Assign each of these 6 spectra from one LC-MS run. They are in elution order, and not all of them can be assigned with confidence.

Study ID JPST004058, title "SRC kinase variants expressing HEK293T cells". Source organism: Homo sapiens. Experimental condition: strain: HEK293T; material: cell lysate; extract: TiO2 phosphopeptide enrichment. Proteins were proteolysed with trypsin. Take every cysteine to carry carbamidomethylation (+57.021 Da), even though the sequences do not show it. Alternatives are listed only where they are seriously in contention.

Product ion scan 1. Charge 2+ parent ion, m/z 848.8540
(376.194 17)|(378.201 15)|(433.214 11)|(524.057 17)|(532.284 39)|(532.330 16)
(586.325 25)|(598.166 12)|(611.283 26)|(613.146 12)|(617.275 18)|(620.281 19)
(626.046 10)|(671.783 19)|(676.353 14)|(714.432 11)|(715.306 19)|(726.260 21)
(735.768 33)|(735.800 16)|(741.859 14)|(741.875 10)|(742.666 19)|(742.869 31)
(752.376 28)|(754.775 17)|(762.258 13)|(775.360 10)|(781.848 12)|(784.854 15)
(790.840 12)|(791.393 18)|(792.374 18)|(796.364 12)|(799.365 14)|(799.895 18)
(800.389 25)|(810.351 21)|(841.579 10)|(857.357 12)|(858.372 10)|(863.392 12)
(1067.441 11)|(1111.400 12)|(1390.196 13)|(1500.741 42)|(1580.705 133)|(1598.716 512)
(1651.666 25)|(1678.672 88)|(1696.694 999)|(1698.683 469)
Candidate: KVQTES(+79.97)STGS(+79.97)VGSNR [about even, 45%]; or KVQTESS(+79.97)TGS(+79.97)VGSNR [less likely, 20%]; or KVQTES(+79.97)ST(+79.97)GSVGSNR [less likely, 10%]; or KVQTESS(+79.97)T(+79.97)GSVGSNR [less likely, 5%]
Same sequence; the site is what is uncertain.
Protein match: Protein pelota homolog (PELO, Q9BRX2)
Fragment assignments for the leading candidate:
y3	376.194
y4	433.214
y5	532.284
b5	586.325
y13-H2O^2+	726.260
y8	857.357
b10-H3PO4	1067.441
y10	1111.400
prec	1696.694

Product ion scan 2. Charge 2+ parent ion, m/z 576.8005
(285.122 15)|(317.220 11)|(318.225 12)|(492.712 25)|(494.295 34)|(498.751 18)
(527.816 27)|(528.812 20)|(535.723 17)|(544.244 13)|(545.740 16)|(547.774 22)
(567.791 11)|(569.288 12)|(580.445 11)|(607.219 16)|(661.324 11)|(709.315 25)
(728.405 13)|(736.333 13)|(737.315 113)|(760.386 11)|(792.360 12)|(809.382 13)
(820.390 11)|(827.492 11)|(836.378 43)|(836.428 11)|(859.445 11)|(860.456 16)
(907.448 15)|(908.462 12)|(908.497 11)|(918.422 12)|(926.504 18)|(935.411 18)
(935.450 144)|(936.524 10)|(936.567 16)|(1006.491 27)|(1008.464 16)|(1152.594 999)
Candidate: RHVTY(+79.97)VVAK [almost certain, 99%]
Modified residues: phosphorylation on Y5
Backbone bonds with an ion: 6 of 8
Protein match: pre-rRNA 2'-O-ribose RNA methyltransferase FTSJ3 (FTSJ3, Q8IY81)
Fragment assignments:
y3	317.220
y8^2+	498.751
prec-H3PO4^2+	527.816
prec-H2O^2+	567.791
b5	737.315
b6	836.378
y7	859.445
b7-NH3	918.422
b7	935.450
b8	1006.491
prec	1152.594

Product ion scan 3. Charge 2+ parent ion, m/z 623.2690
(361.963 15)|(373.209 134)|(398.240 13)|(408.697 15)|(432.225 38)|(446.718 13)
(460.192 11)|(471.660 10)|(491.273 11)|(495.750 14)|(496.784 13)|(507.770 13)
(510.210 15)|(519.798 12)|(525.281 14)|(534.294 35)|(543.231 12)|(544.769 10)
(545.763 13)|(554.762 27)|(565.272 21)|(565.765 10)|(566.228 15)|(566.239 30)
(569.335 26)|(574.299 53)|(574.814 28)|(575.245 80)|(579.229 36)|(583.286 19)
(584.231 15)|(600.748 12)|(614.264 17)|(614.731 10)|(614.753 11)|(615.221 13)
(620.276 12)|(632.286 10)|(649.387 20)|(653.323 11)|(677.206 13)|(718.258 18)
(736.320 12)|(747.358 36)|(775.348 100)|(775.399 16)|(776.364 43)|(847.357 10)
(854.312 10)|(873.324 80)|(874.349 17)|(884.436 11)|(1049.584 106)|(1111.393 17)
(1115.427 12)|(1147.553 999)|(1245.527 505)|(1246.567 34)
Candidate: S(+79.97)VSRS(+79.97)PVPEK [more likely than not, 70%]; or SVS(+79.97)RS(+79.97)PVPEK [less likely, 20%]
Same sequence; the site is what is uncertain.
Protein match: Serine/arginine-rich splicing factor 5 (SRSF5, Q13243)
Fragment assignments for the leading candidate:
y3	373.209
y7^2+	446.718
b4	510.210
y5	569.335
b5-H3PO4	579.229
prec-H2O^2+	614.264
prec-NH3^2+	614.753
b5	677.206
y6	736.320
b7-H3PO4	775.348
b7	873.324
prec	1245.527

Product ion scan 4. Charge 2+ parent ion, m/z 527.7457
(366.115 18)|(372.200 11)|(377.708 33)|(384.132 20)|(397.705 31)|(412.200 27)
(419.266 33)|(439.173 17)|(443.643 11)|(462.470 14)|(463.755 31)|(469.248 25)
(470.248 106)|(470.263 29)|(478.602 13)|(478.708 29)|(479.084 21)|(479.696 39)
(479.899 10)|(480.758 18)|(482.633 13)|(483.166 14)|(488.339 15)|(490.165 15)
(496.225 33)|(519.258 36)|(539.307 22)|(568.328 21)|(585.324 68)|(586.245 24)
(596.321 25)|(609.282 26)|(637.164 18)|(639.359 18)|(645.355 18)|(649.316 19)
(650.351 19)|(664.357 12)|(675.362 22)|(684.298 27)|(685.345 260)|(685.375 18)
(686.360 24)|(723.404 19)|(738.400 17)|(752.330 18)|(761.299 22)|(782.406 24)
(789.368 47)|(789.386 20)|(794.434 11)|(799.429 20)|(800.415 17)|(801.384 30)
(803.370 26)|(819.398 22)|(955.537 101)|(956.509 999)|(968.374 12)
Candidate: SQRPFS(+79.97)PR [almost certain, 99%]
Modified residues: phosphorylation on S6
Backbone bonds with an ion: 3 of 7
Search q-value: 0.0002
Protein match: Leucine zipper protein 1 (LUZP1, Q86V48)
Fragment assignments:
b3	372.200
y3	439.173
b4	469.248
y5-H3PO4	585.324
y4	586.245
b6-H3PO4	685.345
b7-H3PO4	782.406

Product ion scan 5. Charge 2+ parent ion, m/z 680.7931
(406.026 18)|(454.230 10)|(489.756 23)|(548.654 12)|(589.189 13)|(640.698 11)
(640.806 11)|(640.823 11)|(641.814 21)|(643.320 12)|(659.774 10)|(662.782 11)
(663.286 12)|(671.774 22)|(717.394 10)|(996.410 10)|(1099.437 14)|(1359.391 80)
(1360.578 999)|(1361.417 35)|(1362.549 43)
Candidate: RPPWSY(+79.97)EMSK [about even, 45%]; or RPPWS(+79.97)YEMSK [less likely, 15%]
Same sequence; the site is what is uncertain.
Fragment assignments for the leading candidate:
prec-H2O^2+	671.774
b7	996.410
prec	1360.578

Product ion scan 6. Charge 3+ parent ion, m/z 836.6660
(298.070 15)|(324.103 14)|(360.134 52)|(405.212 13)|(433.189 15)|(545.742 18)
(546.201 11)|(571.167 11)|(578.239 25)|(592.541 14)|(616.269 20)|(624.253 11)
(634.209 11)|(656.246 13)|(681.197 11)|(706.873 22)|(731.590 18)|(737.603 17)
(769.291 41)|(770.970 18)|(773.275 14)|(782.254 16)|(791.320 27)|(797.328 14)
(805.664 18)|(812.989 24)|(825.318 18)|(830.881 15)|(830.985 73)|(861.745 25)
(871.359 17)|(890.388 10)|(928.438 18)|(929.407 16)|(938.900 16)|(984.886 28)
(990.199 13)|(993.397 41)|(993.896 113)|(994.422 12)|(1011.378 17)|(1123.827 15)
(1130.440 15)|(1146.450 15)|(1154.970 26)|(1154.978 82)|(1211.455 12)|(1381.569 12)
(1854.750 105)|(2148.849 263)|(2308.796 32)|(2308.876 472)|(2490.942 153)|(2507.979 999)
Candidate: AQCYMDTEQYEEAVRDY(+79.97)EK [about even, 55%]; or AQCYMDTEQY(+79.97)EEAVRDYEK [less likely, 35%]
Same sequence; the site is what is uncertain.
Protein match: DnaJ homolog subfamily C member 7 (DNAJC7, Q99615)
Fragment assignments for the leading candidate:
b3	360.134
y4	634.209
y18^3+	812.989
prec-NH3^3+	830.985
y15-NH3^2+	984.886
y15^2+	993.397
y10	1381.569
y14	1854.750
y16	2148.849
y17	2308.876
prec	2507.979